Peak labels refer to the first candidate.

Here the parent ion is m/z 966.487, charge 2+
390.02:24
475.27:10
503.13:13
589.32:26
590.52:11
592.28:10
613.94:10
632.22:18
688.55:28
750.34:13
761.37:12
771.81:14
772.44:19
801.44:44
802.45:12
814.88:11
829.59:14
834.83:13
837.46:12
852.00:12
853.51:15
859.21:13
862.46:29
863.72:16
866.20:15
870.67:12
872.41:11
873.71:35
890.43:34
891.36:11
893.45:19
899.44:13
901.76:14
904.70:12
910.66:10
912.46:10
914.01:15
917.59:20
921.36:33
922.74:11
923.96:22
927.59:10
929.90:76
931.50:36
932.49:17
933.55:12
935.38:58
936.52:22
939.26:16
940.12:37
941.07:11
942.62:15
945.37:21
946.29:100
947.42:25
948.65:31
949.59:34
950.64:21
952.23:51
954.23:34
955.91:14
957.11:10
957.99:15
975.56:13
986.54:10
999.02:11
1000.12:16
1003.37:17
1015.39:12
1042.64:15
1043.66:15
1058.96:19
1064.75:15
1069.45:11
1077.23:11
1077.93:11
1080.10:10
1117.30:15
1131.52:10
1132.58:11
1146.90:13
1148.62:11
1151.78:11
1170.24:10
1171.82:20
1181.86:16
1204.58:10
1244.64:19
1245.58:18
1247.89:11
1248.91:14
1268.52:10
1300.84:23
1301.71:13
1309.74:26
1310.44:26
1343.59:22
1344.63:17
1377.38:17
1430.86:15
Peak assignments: 589.32 (y5) | 688.55 (y6) | 801.44 (y7) | 929.90 (y8) | 1042.64 (y9) | 1171.82 (y10) | 1300.84 (y11) | 829.59 (y14²⁺) | 390.02 (b3) | 503.13 (b4) | 632.22 (b5) | 761.37 (b6) | 890.43 (b7) | 1003.37 (b8) | 1131.52 (b9) | 1244.64 (b10) | 1343.59 (b11) | 872.41 (b7-H2O) | 475.27 (a4) | 862.46 (a7) | 802.45 (y7 isotope) | 891.36 (b7 isotope) | 1245.58 (b10 isotope) | 1301.71 (y11 isotope) | 1344.63 (b11 isotope)
Best hit: (+57.02)-C(+57.02)GDLEEELKIVTNNLK (0.70)

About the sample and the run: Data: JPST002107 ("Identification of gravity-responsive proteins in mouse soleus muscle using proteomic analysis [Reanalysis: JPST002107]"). The material is from Mus musculus. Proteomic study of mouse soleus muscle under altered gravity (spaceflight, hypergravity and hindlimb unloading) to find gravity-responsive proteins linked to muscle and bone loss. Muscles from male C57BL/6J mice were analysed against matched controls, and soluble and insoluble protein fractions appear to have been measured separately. The proteins were cleaved with trypsin. Spectra were acquired by CID fragmentation; the instrument was LTQ Orbitrap Elite. Fragment m/z values are accurate only to about 0.5.